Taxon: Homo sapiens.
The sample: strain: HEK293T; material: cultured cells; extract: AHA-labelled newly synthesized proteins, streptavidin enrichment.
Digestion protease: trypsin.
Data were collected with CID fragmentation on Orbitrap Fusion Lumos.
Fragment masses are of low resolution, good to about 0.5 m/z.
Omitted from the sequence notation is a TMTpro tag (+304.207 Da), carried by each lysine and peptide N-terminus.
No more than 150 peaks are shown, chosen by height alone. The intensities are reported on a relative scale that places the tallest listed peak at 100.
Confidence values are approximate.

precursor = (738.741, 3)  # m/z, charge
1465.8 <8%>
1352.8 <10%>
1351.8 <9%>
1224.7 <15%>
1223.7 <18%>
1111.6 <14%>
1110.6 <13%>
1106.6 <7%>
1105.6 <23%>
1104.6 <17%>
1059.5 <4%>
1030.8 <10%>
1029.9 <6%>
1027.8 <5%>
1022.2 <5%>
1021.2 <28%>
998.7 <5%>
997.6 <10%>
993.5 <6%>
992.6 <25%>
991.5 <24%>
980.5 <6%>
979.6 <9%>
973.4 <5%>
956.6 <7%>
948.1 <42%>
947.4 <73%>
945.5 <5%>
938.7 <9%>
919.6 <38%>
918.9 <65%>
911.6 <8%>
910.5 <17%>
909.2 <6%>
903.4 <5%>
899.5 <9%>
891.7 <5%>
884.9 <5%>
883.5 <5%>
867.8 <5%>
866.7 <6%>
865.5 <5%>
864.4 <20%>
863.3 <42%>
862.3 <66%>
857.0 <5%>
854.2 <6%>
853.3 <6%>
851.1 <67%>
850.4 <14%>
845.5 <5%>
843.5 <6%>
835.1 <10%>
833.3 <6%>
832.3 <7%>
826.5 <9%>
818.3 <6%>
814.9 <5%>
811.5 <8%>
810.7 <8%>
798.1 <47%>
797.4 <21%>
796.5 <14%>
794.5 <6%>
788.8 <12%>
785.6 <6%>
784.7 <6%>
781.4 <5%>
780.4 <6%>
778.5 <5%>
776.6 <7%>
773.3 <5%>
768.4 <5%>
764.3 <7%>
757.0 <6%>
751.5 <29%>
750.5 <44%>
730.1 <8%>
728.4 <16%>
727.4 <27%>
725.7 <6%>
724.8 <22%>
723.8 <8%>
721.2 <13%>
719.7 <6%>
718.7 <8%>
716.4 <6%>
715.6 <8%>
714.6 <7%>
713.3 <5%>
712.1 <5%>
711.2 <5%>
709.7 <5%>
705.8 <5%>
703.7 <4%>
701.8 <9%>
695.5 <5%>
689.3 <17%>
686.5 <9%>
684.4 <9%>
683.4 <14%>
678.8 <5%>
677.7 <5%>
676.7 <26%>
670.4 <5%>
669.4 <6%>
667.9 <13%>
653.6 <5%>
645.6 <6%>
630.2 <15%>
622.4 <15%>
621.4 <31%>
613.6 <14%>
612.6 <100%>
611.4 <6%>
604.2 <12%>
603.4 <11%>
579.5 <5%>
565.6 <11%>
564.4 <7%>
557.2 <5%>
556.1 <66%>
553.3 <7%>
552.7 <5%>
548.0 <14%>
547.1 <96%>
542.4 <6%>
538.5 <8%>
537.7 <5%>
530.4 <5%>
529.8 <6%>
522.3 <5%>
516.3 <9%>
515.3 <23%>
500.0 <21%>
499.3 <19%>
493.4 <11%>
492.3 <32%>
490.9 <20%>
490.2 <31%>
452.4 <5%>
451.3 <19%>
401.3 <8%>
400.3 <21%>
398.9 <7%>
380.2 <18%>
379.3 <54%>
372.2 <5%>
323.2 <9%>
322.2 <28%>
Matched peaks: 612.6: b9++, 547.1: b8-H2O++, 947.4: b15++, 556.1: b8++, 862.3: b13++, 918.9: b14++, 379.3: y3+, 750.5: y6+, 492.3: y4+, 621.4: y5+, 322.2: y2+, 676.7: b10++, 991.5: y8+, 1223.7: b9+, 380.2: y3+ iso1, 910.5: b6+, 1104.6: y9+, 1224.7: b9+ iso1, 622.4: y5+ iso1, 796.5: b5+, 683.4: b4+, 1110.6: b8+, 493.4: y4+ iso1, 603.4: b9-H2O++ or y5-H2O+, 997.6: b7+, 1351.8: b10+, 979.6: b7-H2O+, 911.6: b6+ iso1, 980.5: b7-H2O+ iso1, 883.5: y15++, 845.5: y7-H2O+, 778.5: b5-H2O+, 998.7: b7+ iso1
Possible peptides:
* SGSFINSLLQLEELGFR (0.99)
Modified residues: only the fixed ones | Chemical formula: C94[13C]7H161N23[15N]2O30 | Share of listed intensity explained: 42% | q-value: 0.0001 | Protein match: Telomere-associated protein RIF1 (RIF1, Q5UIP0) | Position in protein: 267-283 | Protein's organism: Homo sapiens | Precursor neutral mass: 2213.201 Da